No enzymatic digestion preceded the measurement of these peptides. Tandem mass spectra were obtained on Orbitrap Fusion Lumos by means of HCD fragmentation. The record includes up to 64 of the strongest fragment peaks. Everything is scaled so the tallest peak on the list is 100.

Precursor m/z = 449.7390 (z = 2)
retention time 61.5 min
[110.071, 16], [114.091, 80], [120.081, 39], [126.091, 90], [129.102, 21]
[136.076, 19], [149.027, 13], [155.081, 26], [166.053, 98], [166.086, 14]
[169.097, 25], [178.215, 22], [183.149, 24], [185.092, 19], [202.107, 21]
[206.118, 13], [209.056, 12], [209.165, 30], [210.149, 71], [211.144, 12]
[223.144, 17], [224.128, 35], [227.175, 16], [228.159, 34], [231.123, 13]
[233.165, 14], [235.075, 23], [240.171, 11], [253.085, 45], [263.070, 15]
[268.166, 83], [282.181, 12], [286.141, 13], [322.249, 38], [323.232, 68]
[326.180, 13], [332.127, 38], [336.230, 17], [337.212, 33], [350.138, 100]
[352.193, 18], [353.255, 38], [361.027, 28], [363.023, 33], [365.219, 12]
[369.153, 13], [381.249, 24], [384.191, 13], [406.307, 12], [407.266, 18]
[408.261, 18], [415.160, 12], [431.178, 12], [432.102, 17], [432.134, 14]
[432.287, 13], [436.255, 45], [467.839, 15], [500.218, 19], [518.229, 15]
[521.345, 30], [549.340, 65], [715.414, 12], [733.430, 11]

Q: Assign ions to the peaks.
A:
  166.053 y1 +M(+15.99)
  253.085 y2 +S
  350.138 y3 +P
  518.229 y5 +PA
  211.144 b2 +LP
  268.166 b3 +G
  381.249 b4 +L
  549.340 b6 +PA
  733.430 b8 +PS
  235.075 y2-H2O
  286.141 y3-CH4SO
  332.127 y3-H2O
  500.218 y5-H2O
  715.414 b8-H2O
  183.149 a2
  240.171 a3
  353.255 a4
  521.345 a6
  282.181 internal-LPA
  365.219 internal-PGLP
  436.255 internal-PGLPA

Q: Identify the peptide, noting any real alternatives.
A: LPGLPAPSM(+15.99)
Match confidence: firm, 99%